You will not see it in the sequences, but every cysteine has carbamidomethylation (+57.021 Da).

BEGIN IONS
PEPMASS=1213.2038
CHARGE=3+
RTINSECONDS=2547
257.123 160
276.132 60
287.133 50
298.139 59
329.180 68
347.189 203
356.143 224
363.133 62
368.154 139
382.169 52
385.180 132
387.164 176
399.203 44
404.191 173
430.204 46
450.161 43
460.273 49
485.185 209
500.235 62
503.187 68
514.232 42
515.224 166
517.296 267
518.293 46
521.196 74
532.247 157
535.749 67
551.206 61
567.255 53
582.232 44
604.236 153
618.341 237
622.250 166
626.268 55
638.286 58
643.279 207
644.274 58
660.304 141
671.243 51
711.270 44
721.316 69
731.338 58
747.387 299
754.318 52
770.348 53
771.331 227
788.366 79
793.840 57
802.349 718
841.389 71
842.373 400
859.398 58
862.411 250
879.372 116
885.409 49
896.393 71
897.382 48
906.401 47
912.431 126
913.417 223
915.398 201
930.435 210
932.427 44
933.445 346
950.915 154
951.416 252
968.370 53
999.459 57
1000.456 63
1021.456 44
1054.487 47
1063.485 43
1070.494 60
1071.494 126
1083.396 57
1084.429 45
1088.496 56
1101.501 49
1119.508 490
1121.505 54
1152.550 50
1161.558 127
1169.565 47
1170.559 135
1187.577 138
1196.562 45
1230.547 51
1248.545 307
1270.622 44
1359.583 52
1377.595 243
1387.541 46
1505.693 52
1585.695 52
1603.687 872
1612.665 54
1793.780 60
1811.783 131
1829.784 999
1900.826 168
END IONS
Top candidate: QFQQQQAASAVTSM[Oxidation]SQAPEPEEEGEADETGLEAK, secure, 99%
Mods: oxidation on M14; Formula: C149H233N41O63S; Bond coverage: 22 of 33; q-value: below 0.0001; From protein: NAC-A/B domain-containing protein (PTTT1_LOCUS22603, A0A8J9TLS6); Position in protein: 120-153; Organism: Phaeodactylum tricornutum
Fragment assignments: 257.123 is int(QQ) | 276.132 is b2+ | 287.133 is int(SQA) | 298.139 is int(APE) | 329.180 is y3-H2O+ | 347.189 is y3+ | 356.143 is int(EPE) | 363.133 is int(M[Oxidation]SQ) | 385.180 is int(QQQ) | 387.164 is b3-NH3+ | 404.191 is b3+ | 450.161 is int(SM[Oxidation]SQ) | 460.273 is y4+ | 485.185 is int(EPEE) | 514.232 is b4-H2O+ | 515.224 is b4-NH3+ | 517.296 is y5+ | 532.247 is b4+ | 618.341 is y6+ | 643.279 is b5-NH3+ | 660.304 is b5+ | 671.243 is int(PEEEGE) | 747.387 is y7+ | 770.348 is b6-H2O+ | 771.331 is b6-NH3+ | 788.366 is b6+ | 793.840 is y15-NH3++ | 802.349 is y15++ | 841.389 is b7-H2O+ | 842.373 is b7-NH3+ | 859.398 is b7+ | 862.411 is y8+ | 906.401 is y17-H2O++ | 912.431 is b8-H2O+ | 913.417 is b8-NH3+ | 915.398 is y17++ | 930.435 is b8+ | 933.445 is y9+ | 950.915 is y18++ | 951.416 is y18++ iso1 | 999.459 is b9-H2O+ | 1000.456 is b9-NH3+ | 1070.494 is b10-H2O+ | 1071.494 is b10-NH3+ | 1088.496 is b10+ | 1101.501 is y11-H2O+ | 1119.508 is y11+ | 1169.565 is b11-H2O+ | 1170.559 is b11-NH3+ | 1187.577 is b11+ | 1230.547 is y12-H2O+ | 1248.545 is y12+ | 1270.622 is b12-H2O+ | 1359.583 is y13-H2O+ | 1377.595 is y13+ | 1585.695 is y15-H2O+ | 1603.687 is y15+ | 1811.783 is y17-H2O+ | 1829.784 is y17+ | 1900.826 is y18+

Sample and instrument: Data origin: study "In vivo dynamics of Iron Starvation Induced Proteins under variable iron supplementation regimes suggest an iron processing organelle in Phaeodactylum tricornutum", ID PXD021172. The sample comes from Phaeodactylum tricornutum. Recorded for this sample: material: cells. For digestion, trypsin was used. Acquired on Q Exactive Plus.